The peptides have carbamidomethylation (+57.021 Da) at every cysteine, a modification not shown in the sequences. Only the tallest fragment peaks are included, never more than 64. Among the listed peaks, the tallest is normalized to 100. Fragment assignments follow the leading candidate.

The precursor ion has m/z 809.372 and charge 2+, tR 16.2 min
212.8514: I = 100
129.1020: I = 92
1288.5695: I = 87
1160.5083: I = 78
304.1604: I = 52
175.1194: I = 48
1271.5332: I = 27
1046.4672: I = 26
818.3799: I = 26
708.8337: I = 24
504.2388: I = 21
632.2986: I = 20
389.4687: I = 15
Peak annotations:
mz,ion
175.1194,y(1)
304.1604,y(2)
504.2388,y(4)
632.2986,y(5)
818.3799,y(6)
1046.4672,y(8)
1160.5083,y(9)
1288.5695,y(10)
708.8337,y(11)++
1271.5332,y(10)-NH3
Interpretation: NSKQNNNWQAEER, very strong
PTMs: none
Formula: C65H100N24O25
Share of listed intensity explained: 66%
Bond coverage: 9 of 12
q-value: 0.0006
Taxon: Dreissena polymorpha

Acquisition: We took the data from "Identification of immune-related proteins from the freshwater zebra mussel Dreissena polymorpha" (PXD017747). The material is from Dreissena polymorpha. Proteins were proteolysed with trypsin. The mass spectrometer used for acquisition was Q Exactive HF.